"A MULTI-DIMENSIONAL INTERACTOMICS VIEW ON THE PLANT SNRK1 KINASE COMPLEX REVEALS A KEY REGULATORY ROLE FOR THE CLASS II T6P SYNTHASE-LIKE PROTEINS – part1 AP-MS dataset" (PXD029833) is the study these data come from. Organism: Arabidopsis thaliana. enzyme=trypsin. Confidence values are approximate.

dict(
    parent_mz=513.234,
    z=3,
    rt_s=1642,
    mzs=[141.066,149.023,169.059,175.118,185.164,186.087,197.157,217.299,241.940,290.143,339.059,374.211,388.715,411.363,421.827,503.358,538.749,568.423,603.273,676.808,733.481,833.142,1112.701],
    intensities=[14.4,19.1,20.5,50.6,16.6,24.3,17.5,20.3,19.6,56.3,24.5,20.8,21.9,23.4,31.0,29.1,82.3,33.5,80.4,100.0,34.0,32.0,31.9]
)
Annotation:
  175.118 y1+
  290.143 y2+
  538.749 y9++
  603.273 y10++
  676.808 y11++
  186.087 b2+
  169.059 b2-NH3+
Possible identities:
* ANFESREDALDDR - 90%
Mods: none | Formula: C62H96N20O26 | Monoisotopic mass: 1536.6805 Da | Matched intensity: 52% | Bond coverage: 5 of 12 | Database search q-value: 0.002 | Order not fixed by the main ion series: A1-N2, S5-D11